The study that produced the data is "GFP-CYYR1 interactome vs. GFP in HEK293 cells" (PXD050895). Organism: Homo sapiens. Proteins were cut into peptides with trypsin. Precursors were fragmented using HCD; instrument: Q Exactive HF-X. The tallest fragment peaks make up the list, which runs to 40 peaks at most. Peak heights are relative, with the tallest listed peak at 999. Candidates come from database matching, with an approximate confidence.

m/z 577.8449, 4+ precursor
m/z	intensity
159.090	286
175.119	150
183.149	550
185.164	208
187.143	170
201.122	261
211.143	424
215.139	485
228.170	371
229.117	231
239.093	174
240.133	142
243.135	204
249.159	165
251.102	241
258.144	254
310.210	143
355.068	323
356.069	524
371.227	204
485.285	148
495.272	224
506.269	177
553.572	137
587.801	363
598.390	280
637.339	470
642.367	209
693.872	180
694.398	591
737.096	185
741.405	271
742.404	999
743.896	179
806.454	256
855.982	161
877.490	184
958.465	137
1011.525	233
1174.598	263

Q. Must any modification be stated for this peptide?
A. No.

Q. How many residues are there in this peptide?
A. Length: 21 residues.

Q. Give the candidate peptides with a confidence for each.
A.
#1 VKGVTIVKPIVYGNVARYFGK: confident

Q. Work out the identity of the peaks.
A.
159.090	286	?
175.119	150	?
183.149	550	?
185.164	208	?
187.143	170	int. TI-CO
201.122	261	int. VT
211.143	424	b2-NH3
215.139	485	int. TI
228.170	371	b2
229.117	231	?
239.093	174	?
240.133	142	int. GVT-H2O
243.135	204	?
249.159	165	?
251.102	241	?
258.144	254	int. GVT
310.210	143	int. PIV
355.068	323	?
356.069	524	?
371.227	204	int. GVTI
485.285	148	?
495.272	224	y13+++
506.269	177	y9++
553.572	137	?
587.801	363	y10++
598.390	280	b6
637.339	470	y11++
642.367	209	y17+++
693.872	180	y12++
694.398	591	y19+++
737.096	185	y20+++
741.405	271	y6
742.404	999	y13++
743.896	179	?
806.454	256	y14++
855.982	161	y15++
877.490	184	?
958.465	137	?
1011.525	233	y9
1174.598	263	y10

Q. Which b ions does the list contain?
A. b2 and b6.